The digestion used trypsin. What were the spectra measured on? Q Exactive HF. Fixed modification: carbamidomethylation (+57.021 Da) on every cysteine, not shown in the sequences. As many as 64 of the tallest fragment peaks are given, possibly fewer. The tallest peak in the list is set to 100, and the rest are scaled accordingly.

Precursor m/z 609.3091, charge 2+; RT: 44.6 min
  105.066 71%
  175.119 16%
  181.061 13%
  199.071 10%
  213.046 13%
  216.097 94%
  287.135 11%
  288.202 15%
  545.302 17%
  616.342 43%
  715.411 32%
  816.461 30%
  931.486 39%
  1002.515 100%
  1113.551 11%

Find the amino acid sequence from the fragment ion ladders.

For precursor m/z 609.3091 and charge 2+: neutral mass 1216.604 Da.

Reading from the C-terminal end, the y series starts at water plus a proton (19.018):
y1 175.119: +156.101 = R
y2 288.202: +113.083 = L/I
y4 545.302: +257.100 = maybe A + W, or C(+57.02) + P, or E + Q; order not shown
y5 616.342: +71.040 = A
y6 715.411: +99.069 = V
y7 816.461: +101.050 = T
y8 931.486: +115.025 = D
y9 1002.515: +71.029 = A
Delta (MH+ - last y): 215.10 = maybe N + T, or Q + S; order not shown

The b ladder begins at 1.007 (a proton) and is read from the N-terminus:
b2 216.097: +215.090 = maybe N + T, or Q + S; order not shown
b3 287.135: +71.038 = A

From these steps alone: {215.090}ADTVA{257.100}LR. Each L may be isoleucine.

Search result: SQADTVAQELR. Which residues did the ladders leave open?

- SQ: calculated 215.091, observed 215.090
- QE: calculated 257.101, observed 257.100
Calculated mass 1216.605 Da; observed 1216.604 Da.

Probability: 0.99
Ion assignments: 175.119 y1, 199.071 b2-NH3, 216.097 b2, 287.135 b3, 288.202 y2, 545.302 y4, 616.342 y5, 715.411 y6, 816.461 y7, 931.486 y8, 1002.515 y9, 1113.551 y10-NH3